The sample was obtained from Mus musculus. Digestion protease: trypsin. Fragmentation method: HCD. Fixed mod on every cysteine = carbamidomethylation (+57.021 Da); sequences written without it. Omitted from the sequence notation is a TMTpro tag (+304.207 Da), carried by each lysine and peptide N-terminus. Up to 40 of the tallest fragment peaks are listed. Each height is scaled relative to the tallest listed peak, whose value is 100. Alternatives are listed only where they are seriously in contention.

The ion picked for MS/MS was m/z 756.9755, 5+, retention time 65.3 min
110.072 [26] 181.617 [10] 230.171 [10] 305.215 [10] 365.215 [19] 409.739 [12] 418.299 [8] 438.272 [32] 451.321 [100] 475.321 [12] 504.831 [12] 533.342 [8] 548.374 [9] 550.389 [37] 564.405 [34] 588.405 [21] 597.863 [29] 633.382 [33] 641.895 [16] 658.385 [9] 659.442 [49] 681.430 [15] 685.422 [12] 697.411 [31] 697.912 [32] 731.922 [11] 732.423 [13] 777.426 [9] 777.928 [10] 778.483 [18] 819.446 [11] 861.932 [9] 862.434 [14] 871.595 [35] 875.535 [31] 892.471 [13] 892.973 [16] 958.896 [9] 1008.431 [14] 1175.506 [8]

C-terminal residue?
K, that is, lysine.

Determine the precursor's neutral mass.
Neutral mass = 5 × (m/z − 1.00728) = 3779.841 Da.

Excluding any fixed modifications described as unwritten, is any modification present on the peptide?
Yes, the following: oxidation on M17 and phosphorylation on S23.

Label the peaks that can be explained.
H immonium (110.072), cleaved tag (305.215), b(1) (418.299), y(5) 2+ (438.272), y(1) (451.321), b(2) (475.321), b(7) 2+ (504.831), b(8) 2+ (533.342), y(2) (550.389), b(3) (588.405), b(9) 2+ (597.863), b(10) 2+ (633.382), b(4) (659.442), y(3) (681.430), b(11) 2+ (697.411), b(11) 2+ M+1 (697.912), b(12) 2+ (777.426), b(12) 2+ M+1 (777.928), y(4) (778.483), b(6) (871.595), y(5) (875.535), b(14) 2+ (892.471), b(14) 2+ M+1 (892.973)

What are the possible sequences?
LGLAVIHGEAQCTELDM(ox)DDGRHS(ph)PPMVK
Assignment confidence: 0.98
Other possibilities: none

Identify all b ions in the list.
b1, b2, b3, b4, b6, b7, b8, b9, b10, b11, b12 and b14.